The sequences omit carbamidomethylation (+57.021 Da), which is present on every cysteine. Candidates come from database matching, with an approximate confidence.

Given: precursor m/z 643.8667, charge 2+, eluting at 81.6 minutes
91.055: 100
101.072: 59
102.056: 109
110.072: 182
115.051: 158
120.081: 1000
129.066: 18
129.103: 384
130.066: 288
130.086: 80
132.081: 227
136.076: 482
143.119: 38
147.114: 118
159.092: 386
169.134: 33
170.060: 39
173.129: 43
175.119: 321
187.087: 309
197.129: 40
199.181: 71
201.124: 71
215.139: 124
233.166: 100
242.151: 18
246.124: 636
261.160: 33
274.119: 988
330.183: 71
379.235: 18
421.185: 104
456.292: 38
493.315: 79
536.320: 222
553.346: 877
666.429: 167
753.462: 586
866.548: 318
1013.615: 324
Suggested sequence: SWFLSLPPALR (0.99)
Modifications: none; Elemental formula: C63H95N15O14; Calculated monoisotopic mass: 1285.7183 Da; Explained intensity: 67%; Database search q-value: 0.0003; Order taken from the database: S1-W2, P8-L10
Interpreted peaks: 175.119 (y(1) +R); 456.292 (y(4) +PAL); 553.346 (y(5) +P); 666.429 (y(6) +L); 753.462 (y(7) +S); 866.548 (y(8) +L); 1013.615 (y(9) +F); 274.119 (b(2) +SW); 421.185 (b(3) +F); 536.320 (y(5)-NH3); 246.124 (a(2)); 173.129 (int. LS-CO); 201.124 (int. LS); 233.166 (int. FL-CO); 261.160 (int. FL); 379.235 (int. LPPA); 120.081 (F immonium); 159.092 (W immonium)

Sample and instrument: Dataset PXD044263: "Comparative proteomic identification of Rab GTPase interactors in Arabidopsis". This sample is of Arabidopsis thaliana origin. Peptides were generated by digestion with trypsin. Instrument of acquisition: Q Exactive.